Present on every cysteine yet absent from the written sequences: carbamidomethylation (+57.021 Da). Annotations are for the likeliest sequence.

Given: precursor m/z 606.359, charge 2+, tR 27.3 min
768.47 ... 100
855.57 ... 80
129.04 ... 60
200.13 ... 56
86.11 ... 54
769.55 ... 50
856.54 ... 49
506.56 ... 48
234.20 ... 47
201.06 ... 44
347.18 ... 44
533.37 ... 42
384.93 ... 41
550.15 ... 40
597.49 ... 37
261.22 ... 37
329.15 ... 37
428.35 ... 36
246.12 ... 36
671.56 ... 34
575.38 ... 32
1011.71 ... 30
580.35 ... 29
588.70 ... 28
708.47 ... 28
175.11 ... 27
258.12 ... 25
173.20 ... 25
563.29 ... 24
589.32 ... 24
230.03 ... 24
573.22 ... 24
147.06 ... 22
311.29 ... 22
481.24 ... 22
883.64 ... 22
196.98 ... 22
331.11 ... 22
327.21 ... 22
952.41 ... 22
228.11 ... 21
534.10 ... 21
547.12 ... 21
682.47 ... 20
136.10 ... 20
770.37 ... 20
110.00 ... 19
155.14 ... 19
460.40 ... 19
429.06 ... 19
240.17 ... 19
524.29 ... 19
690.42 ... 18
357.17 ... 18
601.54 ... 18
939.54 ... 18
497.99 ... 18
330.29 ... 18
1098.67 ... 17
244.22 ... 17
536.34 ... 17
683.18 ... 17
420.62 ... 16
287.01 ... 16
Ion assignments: y1 +R (175.11), y6 (671.56), y7 +P (768.47), y7++ (384.93), y8 +S (855.57), y8++ (428.35), y10 +GV (1011.71), y10++ (506.56), y11 +S (1098.67), y11++ (550.15), b3 +LSG (258.12), b4 +V (357.17), b3-H2O (240.17), a2 (173.20), a3 (230.03), prec-H2O++ (597.49), y7 isotope (769.55), y8 isotope (856.54)
Suggested sequence: LSGVSPPSALKR (confidence 99%)
Mods: none
Chemical formula: C53H94N16O16
Calculated monoisotopic mass: 1210.7034 Da
Intensity explained: 37%
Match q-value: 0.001
Protein match: Uncharacterized protein (TGME49_257300, S8GBP5)
Protein positions: 92-103
Order not shown by the fragments: P7-K11

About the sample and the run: The sample under study is from Toxoplasma gondii. The peptides come from proteins digested with trypsin. These spectra were measured on Orbitrap Eclipse. Low-resolution MS/MS; allow 0.5 m/z on fragment masses.